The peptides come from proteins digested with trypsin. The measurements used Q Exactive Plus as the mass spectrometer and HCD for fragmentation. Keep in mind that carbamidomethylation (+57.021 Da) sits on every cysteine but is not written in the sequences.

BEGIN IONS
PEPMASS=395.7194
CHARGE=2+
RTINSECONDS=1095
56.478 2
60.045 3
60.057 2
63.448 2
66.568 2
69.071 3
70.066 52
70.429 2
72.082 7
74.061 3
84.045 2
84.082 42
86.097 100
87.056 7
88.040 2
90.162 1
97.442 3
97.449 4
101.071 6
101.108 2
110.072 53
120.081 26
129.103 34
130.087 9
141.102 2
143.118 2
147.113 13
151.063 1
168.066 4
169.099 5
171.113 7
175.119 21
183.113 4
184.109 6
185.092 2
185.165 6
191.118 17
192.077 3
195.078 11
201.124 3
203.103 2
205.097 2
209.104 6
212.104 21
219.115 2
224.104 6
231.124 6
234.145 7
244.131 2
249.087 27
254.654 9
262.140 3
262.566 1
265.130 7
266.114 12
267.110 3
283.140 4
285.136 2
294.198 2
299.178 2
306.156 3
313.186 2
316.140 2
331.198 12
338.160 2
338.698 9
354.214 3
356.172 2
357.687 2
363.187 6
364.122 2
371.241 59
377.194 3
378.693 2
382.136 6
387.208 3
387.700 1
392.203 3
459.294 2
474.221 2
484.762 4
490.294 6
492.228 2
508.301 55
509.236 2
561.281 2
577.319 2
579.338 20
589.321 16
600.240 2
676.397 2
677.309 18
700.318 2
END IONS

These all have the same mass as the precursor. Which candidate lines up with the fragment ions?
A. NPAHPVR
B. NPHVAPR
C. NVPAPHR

A
In terms of matched b and y ions, the counts are 9 for A, 5 for B and 4 for C.

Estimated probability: 95%
Ions assigned:
* 70.066 = P immonium
* 72.082 = V immonium
* 87.056 = a1
* 110.072 = H immonium
* 141.102 = int(PA-28)
* 169.099 = int(PA)
* 175.119 = y1
* 184.109 = a2
* 195.078 = b2-17
* 209.104 = int(AH)
* 212.104 = b2
* 254.654 = y4^2
* 265.130 = b3-18
* 266.114 = b3-17
* 283.140 = b3
* 306.156 = int(PAH)
* 338.698 = y6^2
* 354.214 = y3-17
* 371.241 = y3
* 387.208 = precursor-17^2
* 508.301 = y4
* 579.338 = y5
* 676.397 = y6